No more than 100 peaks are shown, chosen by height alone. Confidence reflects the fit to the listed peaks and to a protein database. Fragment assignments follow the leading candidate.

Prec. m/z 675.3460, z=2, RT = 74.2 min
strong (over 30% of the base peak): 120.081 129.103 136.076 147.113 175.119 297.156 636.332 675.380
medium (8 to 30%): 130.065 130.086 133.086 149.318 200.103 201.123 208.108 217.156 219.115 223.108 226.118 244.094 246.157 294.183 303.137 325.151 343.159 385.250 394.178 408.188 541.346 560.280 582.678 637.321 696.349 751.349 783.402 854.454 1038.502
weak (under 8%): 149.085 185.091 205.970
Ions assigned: y1 at 147.113, y2 at 294.183, y6 at 636.332, y7 at 783.402, y8 at 854.454, b2 at 226.118, b3 at 297.156, y1-18 at 129.103, y1-17 at 130.086, b2-18 at 208.108, b4-17 at 408.188, b7-18 at 696.349, b11-18 at 1038.502, PSSA internal at 343.159, imm(F) at 120.081
Proposed peptide: QPAQAAFPSSAFK
Estimated confidence: almost certain, 99%
PTMs: none
Molecular formula: C62H92N16O18
Cleavages seen: 7 of 12
Protein match: RNA polymerase II degradation factor 1 (KXV57_007049, A0A8H4HSN5)
Protein's organism: Aspergillus fumigatus
Neutral mass: 1348.677 Da
Order taken from the database: Q1-P2, Q4-A5, P8-A11

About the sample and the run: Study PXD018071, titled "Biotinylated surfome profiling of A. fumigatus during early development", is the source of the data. The sample derives from Aspergillus fumigatus CEA10. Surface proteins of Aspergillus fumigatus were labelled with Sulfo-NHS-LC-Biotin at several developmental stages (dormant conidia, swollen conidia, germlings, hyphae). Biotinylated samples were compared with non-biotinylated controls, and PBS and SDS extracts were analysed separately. Recorded for this sample: strain: CEA10; extract: SDS buffer extract. The sample was digested using trypsin. Measured on Q Exactive HF.